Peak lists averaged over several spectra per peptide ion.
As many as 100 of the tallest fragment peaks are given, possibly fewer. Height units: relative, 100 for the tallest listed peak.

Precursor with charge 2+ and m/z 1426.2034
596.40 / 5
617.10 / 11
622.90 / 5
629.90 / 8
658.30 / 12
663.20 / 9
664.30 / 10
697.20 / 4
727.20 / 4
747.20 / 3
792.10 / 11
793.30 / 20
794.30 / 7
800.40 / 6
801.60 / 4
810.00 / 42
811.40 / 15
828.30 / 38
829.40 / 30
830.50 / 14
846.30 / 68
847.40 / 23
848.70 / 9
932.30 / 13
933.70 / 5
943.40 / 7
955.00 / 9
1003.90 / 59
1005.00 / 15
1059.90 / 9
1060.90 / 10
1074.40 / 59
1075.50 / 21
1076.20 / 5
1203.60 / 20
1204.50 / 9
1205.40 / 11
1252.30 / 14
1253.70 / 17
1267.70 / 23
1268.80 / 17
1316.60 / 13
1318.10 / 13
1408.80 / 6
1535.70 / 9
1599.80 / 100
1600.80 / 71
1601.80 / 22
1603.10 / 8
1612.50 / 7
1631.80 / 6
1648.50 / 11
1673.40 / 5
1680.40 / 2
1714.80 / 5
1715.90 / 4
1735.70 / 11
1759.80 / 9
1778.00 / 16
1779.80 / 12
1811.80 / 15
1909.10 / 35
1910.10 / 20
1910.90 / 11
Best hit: TQVDTSTLPPPDPWLEPSLDTVETGR 90%
Formula: C125H195N31O45 | Theoretical neutral mass: 2850.3923 Da | Bond coverage: 9 of 25 | Species: Rattus norvegicus
Labelled peaks:
800.40	y14 2+
828.30	b8-H2O
846.30	b8
847.40	b8 iso1
943.40	b9
955.00	y17 2+
1003.90	y18 2+
1059.90	y19 2+
1074.40	y10
1075.50	y10 iso1
1203.60	y11
1204.50	y11 iso1
1316.60	y12
1535.70	b14
1599.80	y14
1600.80	y14 iso1
1631.80	b15-NH3
1714.80	y15
1715.90	y15 iso1
1759.80	b16-H2O
1778.00	b16
1811.80	y16
1909.10	y17
1910.10	y17 iso1

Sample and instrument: Origin (species): Rattus norvegicus. Method used for fragmentation: CID. Low-resolution MS/MS; allow 0.5 m/z on fragment masses.